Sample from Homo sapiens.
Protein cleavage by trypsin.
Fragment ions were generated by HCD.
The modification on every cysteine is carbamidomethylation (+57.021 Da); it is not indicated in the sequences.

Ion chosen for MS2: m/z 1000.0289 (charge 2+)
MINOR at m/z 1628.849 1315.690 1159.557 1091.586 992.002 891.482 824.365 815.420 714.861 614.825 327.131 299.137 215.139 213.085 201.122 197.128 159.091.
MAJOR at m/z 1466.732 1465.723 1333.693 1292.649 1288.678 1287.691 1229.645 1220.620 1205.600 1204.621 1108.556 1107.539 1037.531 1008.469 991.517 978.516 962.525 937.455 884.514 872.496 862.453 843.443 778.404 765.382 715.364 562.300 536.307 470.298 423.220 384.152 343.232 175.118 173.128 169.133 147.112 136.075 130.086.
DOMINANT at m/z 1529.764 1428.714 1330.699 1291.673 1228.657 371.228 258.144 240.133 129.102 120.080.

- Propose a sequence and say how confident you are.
  [Carbamyl]-TLIVTHSNQALNQLFEK
Chance of being right: 99%

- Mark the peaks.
  - imm F, 120.080
- y1-H2O, 129.102
- y1-NH3, 130.086
- y1, 147.112
- VT-CO internal, 173.128
- VT internal, 201.122
- b2-H2O, 240.133
- b2, 258.144
- a3, 343.232
- b3, 371.228
- y3, 423.220
- b4, 470.298
- y4, 536.307
- y12++, 714.861
- y12++ iso1, 715.364
- y13++, 765.382
- y6, 778.404
- b15++, 862.453
- y7, 891.482
- y8, 962.525
- precursor-NH3++, 991.517
- b9, 1037.531
- b10, 1108.556
- y10, 1204.621
- y11, 1291.673
- y12, 1428.714
- y13, 1529.764
- y14, 1628.849

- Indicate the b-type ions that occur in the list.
  b2, b3, b4, b9, b10 and b15.

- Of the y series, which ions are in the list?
  y1, y3, y4, y6, y7, y8, y10, y11, y12, y13 and y14.

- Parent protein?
  RNA helicase aquarius (AQR, O60306), residues 849 to 865.